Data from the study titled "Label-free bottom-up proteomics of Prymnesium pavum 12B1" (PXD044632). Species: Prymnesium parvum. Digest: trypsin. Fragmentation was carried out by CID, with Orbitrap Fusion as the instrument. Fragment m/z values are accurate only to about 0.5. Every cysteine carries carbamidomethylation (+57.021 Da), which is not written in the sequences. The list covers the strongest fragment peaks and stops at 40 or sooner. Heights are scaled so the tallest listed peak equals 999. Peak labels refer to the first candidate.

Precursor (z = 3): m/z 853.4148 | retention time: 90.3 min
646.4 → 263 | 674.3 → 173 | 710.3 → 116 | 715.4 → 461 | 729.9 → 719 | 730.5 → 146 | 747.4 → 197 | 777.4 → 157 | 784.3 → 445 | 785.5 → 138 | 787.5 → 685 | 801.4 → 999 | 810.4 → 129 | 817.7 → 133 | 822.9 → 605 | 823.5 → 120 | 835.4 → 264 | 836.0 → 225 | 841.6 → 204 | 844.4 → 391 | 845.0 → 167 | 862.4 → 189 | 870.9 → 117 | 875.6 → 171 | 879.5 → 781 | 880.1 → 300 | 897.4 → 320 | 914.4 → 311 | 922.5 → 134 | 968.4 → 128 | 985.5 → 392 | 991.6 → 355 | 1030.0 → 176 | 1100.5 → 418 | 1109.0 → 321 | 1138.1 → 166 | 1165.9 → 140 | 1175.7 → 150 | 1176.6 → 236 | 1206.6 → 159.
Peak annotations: 646.4 y6+, 747.4 y7+ +T, 875.6 y8+ +Q, 729.9 y13++, 787.5 y14++ +D, 822.9 y15++ +A, 879.5 y16++ +I, 801.4 b7+, 914.4 b8+ +I, 1100.5 b10+ +AD, 1206.6 b22++, 784.3 b7-NH3+, 897.4 b16-H2O++ or b8-NH3+, 985.5 b9+ or b18++, 785.5 b7-NH3+ isotope
Best match: NLCDANIIADPEQTQQTGDTLIK 90%
Modified residues: only the fixed ones | Formula: C106H176N30O41S | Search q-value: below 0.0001 | Residues the ladder does not order: N1-I7, P11-Q15, G18-I22